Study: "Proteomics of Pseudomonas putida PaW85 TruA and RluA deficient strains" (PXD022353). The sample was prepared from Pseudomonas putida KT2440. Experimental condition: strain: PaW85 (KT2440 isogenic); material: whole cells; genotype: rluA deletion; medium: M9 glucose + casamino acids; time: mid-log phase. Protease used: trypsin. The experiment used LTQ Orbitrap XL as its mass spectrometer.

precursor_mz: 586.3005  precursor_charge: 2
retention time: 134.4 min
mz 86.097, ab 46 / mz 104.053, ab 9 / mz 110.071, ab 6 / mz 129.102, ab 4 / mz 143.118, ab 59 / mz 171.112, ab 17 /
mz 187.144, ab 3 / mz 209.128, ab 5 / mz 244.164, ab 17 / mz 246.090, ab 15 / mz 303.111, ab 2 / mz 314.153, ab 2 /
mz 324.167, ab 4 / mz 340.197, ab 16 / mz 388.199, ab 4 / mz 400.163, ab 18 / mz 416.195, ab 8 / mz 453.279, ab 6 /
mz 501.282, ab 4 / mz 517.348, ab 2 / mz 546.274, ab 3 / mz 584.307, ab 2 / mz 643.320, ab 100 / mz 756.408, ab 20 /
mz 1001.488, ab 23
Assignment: GLGGMLPGGGMPK
Estimated confidence: 0.90
PTMs: none
Precursor mass error: -2.1 ppm
Matched intensity: 87%
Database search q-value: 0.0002
Observed mass: 1170.586 Da
Assigned peaks: 86.097 [immonium L/I], 104.053 [immonium M], 129.102 [y1-H2O], 143.118 [a2], 171.112 [b2], 244.164 [y2], 246.090 [internal-GGM], 303.111 [internal-GGGM], 388.199 [a5], 400.163 [internal-PGGGM], 416.195 [b5], 546.274 [y6], 643.320 [y7], 756.408 [y8], 1001.488 [y11]